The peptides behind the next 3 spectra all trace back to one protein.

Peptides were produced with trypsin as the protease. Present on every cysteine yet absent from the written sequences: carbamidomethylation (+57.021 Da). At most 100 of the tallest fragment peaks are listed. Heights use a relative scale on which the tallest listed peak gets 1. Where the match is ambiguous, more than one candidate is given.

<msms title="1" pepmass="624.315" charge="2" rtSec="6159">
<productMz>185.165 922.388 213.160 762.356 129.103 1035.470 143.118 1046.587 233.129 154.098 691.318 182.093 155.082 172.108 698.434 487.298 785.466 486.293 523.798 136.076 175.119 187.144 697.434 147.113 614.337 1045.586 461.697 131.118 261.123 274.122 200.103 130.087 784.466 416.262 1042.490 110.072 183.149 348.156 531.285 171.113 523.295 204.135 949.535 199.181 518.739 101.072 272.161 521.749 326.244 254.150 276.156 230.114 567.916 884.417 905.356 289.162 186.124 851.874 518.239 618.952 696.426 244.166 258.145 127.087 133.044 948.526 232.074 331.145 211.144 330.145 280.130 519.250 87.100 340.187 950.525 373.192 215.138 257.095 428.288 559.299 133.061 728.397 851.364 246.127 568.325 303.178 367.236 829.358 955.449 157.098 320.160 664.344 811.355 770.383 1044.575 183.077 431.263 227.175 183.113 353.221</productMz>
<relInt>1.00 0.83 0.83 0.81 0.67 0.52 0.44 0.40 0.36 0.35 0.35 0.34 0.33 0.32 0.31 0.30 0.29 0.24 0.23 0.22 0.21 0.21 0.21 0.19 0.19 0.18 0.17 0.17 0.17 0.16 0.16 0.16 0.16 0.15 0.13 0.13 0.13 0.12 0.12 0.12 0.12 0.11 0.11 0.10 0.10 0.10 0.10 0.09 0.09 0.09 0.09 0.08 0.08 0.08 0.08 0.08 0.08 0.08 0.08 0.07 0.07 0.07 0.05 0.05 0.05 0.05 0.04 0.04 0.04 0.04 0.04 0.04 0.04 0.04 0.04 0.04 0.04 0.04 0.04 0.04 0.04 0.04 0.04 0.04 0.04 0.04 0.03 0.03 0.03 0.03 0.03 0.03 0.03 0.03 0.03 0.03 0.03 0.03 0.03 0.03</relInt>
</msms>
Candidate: VLLCACDLQR
ID confidence: very high, 99%
Fragment assignments:
101.072  imm(Q)
133.044  imm(C(cam))
175.119  y1
185.165  a2
213.160  b2
303.178  y2
326.244  b3
416.262  y3
461.697  y7^2
518.239  y8^2
518.739  y8^2 13C
531.285  y4
691.318  y5
762.356  y6
905.356  y7-NH3
922.388  y7
1035.470  y8
Looks chimeric with: KVGGKEEITQVATISANSDHNIGK, 4+, precursor 624.83. Ions: y1 147.113, y2 204.135, y4 431.263, b7 728.397, y7 770.383, y8 884.417, y10 1042.490

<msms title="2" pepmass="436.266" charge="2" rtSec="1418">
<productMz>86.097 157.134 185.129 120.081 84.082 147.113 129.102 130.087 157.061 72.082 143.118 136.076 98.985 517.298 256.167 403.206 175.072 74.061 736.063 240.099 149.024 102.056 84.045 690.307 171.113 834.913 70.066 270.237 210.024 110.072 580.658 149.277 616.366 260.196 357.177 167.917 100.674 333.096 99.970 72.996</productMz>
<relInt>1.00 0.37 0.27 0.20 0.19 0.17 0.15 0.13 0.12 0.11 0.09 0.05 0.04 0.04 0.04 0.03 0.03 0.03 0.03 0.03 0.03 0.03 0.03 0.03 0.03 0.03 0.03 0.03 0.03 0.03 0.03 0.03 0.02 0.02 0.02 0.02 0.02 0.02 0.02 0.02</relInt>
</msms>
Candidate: LAAVEQLK
ID confidence: very high, 98%
Fragment assignments:
72.082  imm(V)
84.045  imm(E-H2O)
84.082  imm(K-NH3)
86.097  imm(L/I)
102.056  imm(E)
129.102  y1-H2O
130.087  y1-NH3
143.118  int AV-CO
147.113  y1
157.134  a2
171.113  int AV
185.129  b2
256.167  b3
260.196  y2
357.177  int VEQ
517.298  y4
616.366  y5

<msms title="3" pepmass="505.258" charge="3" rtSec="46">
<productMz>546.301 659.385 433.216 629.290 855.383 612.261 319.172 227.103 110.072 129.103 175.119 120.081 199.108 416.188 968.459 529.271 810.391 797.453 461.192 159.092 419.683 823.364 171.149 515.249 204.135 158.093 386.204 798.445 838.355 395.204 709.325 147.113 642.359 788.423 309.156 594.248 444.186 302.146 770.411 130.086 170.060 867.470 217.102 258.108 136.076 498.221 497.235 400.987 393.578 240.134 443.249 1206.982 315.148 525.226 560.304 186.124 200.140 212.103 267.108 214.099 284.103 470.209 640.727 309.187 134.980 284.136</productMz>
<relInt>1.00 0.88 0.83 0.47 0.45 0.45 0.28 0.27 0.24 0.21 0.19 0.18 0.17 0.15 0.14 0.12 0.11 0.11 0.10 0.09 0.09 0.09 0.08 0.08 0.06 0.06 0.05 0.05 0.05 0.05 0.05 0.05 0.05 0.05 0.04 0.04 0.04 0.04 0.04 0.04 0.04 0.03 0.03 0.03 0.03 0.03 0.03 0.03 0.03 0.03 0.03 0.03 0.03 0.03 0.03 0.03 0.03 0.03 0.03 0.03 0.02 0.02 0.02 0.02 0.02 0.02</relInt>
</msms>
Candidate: KEQENPEILNGSR
ID confidence: very high, 99%
Fragment assignments:
158.093  y1-NH3
175.119  y1
199.108  int PE-CO
212.103  int NP
227.103  int PE
240.134  b2-H2O
258.108  int EQ
302.146  y3-NH3
315.148  b5^2
319.172  y3
386.204  b3
416.188  y4-NH3
419.683  b7-NH3^2
433.216  y4
497.235  b4-H2O
498.221  b4-NH3
515.249  b4
529.271  y5-NH3
546.301  y5
612.261  b5-NH3
629.290  b5
642.359  y6-NH3
659.385  y6
770.411  y7-H2O
788.423  y7
838.355  b7-NH3
855.383  b7
867.470  y8-H2O

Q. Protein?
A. Signal recognition particle protein (ffh, P56005, Helicobacter pylori).

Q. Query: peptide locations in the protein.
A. VLLCACDLQR (125-134), LAAVEQLK (135-142), KEQENPEILNGSR (379-391).

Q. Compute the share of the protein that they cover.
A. Together they cover 31 out of 448 residues (7%).